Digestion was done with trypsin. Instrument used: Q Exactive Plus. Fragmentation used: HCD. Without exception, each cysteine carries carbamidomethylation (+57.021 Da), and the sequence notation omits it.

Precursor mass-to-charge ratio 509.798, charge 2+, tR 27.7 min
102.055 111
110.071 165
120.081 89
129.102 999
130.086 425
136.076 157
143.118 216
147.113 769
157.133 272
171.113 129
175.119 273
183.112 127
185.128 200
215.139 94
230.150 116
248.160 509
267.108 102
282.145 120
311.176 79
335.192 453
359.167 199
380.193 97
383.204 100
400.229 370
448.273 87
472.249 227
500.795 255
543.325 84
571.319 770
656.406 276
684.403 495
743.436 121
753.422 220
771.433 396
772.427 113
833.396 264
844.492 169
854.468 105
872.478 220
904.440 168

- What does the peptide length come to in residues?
  9 residues in total.

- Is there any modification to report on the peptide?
  Nope.

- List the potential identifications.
  RSDLVISTK, 99%

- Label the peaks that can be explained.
  129.102: y1-H2O, 571.319: b5, 147.113: y1, 248.160: y2, 684.403: b6, 335.192: y3, 130.086: y1-NH3, 771.433: b7, 656.406: a6, 500.795: precursor-H2O²⁺, 472.249: b4, 753.422: b7-H2O, 872.478: b8, 359.167: b3, 844.492: a8, 743.436: a7, 230.150: y2-H2O, 854.468: b8-H2O, 448.273: y4, 543.325: a5